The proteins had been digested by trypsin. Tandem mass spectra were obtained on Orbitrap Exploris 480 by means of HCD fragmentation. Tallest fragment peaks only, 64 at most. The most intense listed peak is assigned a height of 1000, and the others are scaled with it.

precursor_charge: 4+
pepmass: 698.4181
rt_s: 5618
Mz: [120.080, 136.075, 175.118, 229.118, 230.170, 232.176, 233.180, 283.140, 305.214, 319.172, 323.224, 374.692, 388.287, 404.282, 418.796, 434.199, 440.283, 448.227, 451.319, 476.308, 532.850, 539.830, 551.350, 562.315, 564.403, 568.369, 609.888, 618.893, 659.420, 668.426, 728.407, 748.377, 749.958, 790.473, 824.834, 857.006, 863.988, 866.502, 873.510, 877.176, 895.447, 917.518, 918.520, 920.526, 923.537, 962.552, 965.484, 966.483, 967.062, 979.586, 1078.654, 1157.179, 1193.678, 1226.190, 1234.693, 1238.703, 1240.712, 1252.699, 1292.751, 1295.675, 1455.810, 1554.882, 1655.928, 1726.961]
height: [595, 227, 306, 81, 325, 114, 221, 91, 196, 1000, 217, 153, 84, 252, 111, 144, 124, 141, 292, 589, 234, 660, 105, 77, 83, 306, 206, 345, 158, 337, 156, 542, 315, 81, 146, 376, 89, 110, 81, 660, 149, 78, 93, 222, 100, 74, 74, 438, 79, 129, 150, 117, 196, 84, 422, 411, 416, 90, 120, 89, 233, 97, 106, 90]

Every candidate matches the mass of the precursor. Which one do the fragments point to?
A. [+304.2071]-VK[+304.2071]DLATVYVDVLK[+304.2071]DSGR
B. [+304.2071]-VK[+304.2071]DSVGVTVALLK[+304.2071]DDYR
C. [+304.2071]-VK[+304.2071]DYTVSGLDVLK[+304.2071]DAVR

A, i.e. [+304.2071]-VK[+304.2071]DLATVYVDVLK[+304.2071]DSGR. b and y ions matched: 26 for A, 5 for B and 5 for C.

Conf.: 99%
Peak identities: 136.075 (imm(Y)), 175.118 (y(1)), 229.118 (int(DL)), 305.214 (intact tag), 319.172 (y(3)), 404.282 (b(1)), 418.796 (b(2)++), 434.199 (y(4)), 476.308 (b(3)++), 532.850 (b(4)++), 539.830 (y(7)++), 568.369 (b(5)++), 609.888 (b(6)-H2O++), 618.893 (b(6)++), 659.420 (b(7)-H2O++), 668.426 (b(7)++), 728.407 (y(10)++), 749.958 (b(8)++), 824.834 (b(14)+++), 857.006 (b(10)++), 863.988 (y(13)++), 866.502 (y(5)), 920.526 (y(14)++), 962.552 (y(6)-NH3), 979.586 (y(6)), 1078.654 (y(7)), 1193.678 (y(8)), 1292.751 (y(9)), 1455.810 (y(10)), 1554.882 (y(11)), 1655.928 (y(12)), 1726.961 (y(13))